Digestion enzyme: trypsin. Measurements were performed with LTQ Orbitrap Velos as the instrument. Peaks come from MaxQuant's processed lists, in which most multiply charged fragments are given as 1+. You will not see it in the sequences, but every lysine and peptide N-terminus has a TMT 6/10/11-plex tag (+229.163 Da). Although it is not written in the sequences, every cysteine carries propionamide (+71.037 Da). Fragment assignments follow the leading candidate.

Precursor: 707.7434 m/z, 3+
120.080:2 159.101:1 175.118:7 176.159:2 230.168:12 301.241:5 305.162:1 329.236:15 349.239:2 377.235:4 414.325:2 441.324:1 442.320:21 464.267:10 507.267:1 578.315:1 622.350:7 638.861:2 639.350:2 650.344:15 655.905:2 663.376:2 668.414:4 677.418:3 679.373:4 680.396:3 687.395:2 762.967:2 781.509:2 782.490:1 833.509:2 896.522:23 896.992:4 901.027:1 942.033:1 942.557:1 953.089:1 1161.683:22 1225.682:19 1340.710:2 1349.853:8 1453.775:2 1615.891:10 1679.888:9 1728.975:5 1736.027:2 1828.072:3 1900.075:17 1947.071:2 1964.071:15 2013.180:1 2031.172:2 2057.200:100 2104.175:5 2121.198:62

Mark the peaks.
| m/z | ion |
|---|---|
| 175.118 | y(1) +R |
| 1225.682 | y(9) |
| 1340.710 | y(10) +N[+0.9840] |
| 1679.888 | y(13) +PEL |
| 896.992 | y(14)(2+) +I |
| 329.236 | b(1) +V |
| 442.320 | b(2) +I |
| 668.414 | b(4) +PE |
| 896.522 | b(6) +LN[+0.9840] |
| 655.905 | b(8)(2+) +GK |
| 762.967 | b(10)(2+) +LT |
| 1728.975 | b(12) +GM[+15.9949] |
| 1947.071 | b(14) +AF |
| 1161.683 | y(9)-CH4SO |
| 1615.891 | y(13)-CH4SO |
| 1736.027 | b(13)-CH4SO |
| 301.241 | a(1) |
| 414.325 | a(2) |
| 2121.198 | p |
| 120.080 | immonium F |
| 230.168 | whole tag |

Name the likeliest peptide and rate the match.
1) VIPELN[+0.9840]GKLTGM[+15.9949]AFR (near certain)

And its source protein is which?
Glyceraldehyde-3-phosphate dehydrogenase (Gapdh, P16858), residues 218 to 232; the same sequence is also encoded elsewhere (other genes: 3).

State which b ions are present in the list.
b1, b2, b4, b6, b8, b10, b12 and b14.

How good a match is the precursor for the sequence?
The calculated value is m/z 707.7429, and the resulting error is +0.7 ppm.

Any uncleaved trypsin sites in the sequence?
missed=1; after K8.